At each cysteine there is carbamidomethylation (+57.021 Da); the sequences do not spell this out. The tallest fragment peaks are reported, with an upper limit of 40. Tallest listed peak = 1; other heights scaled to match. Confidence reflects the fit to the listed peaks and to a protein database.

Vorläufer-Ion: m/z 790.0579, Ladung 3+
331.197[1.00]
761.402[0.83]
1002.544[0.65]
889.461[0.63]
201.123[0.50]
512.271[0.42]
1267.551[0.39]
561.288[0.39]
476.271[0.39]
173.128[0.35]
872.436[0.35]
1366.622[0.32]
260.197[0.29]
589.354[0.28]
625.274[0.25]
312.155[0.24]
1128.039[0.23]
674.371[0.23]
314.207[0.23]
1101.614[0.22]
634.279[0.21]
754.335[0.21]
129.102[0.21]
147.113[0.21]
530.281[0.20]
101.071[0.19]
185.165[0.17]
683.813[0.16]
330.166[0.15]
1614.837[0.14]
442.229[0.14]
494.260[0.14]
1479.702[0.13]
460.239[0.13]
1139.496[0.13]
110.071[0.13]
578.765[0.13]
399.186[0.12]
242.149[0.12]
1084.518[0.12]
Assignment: LSEETGHPNSSQVLQSITEPSK (99%)
Monoisotopic mass: 2367.1554 Da; Precursor mass error: -1.5 ppm; Order not shown by the fragments: E4-H7, P8-S11, P20-S21
Explained peaks: 101.071 = immonium Q | 110.071 = immonium H | 129.102 = y1-H2O | 147.113 = y1 | 173.128 = a2 | 201.123 = b2 | 242.149 = internal LQ | 312.155 = b3-H2O | 330.166 = b3 | 331.197 = y3 | 442.229 = y4-H2O | 460.239 = y4 | 561.288 = y5 | 625.274 = b12-H2O(2+) | 634.279 = b12(2+) | 674.371 = y6 | 683.813 = b13(2+) | 754.335 = b7 | 761.402 = y7 | 872.436 = y8-NH3 | 889.461 = y8 | 1002.544 = y9 | 1084.518 = y20(2+) | 1101.614 = y10 | 1128.039 = y21(2+) | 1139.496 = b11 | 1267.551 = b12 | 1366.622 = b13 | 1479.702 = b14 | 1614.837 = y15

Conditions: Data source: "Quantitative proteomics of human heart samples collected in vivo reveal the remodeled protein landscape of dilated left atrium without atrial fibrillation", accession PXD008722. The biological source of the sample is Homo sapiens. Recorded for this sample: material: right atrium biopsy; clinical group: mitral valve regurgitation; fraction: 9. The peptides come from proteins digested with trypsin. Peptides were fragmented with HCD and the spectra were recorded on Q Exactive.